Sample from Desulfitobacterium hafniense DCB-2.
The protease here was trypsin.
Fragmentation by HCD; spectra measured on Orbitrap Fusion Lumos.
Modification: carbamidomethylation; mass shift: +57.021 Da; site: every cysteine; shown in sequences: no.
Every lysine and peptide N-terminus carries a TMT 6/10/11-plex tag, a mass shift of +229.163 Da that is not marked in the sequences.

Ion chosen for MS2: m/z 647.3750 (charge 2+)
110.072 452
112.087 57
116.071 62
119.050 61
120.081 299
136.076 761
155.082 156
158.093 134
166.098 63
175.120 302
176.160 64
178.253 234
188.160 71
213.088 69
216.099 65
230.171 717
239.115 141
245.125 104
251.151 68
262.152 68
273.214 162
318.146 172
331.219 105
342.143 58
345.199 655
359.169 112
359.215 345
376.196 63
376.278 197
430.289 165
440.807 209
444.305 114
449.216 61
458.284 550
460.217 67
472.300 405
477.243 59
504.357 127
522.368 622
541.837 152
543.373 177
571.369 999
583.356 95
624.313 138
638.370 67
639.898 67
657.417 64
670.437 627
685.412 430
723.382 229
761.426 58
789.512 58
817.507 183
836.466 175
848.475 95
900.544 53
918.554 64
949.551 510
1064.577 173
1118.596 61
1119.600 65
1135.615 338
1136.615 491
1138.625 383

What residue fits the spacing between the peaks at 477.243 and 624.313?
The separation is 147.070, consistent with phenylalanine (F) at residue mass 147.068.

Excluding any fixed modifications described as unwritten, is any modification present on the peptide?
No, there is none to report.

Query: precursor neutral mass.
Multiplying (m/z − 1.00728) by 2 gives a neutral mass of 1292.735 Da.

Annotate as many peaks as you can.
175.120: y1, 262.152: y2, 376.196: y3, 477.243: y4, 624.313: y5, 723.382: y6, 836.466: y7, 949.551: y8, 345.199: b1, 458.284: b2, 571.369: b3, 670.437: b4, 817.507: b5, 918.554: b6, 158.093: y1-17, 245.125: y2-17, 359.169: y3-17, 460.217: y4-17, 900.544: b6-18, 430.289: a2, 543.373: a3, 789.512: a5, 638.370: parent-18^2, 216.099: int. TN, 112.087: imm R-17, 120.081: imm F, 230.171: whole tag

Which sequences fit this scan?
DLIVFTNSR, 99%

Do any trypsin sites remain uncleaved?
There are none.

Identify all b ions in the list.
b1, b2, b3, b4, b5 and b6.

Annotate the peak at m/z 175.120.
The peak at m/z 175.120 is the ion y1, which here means the last residue (R), charge 1+.

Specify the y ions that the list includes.
y1, y2, y3, y4, y5, y6, y7 and y8.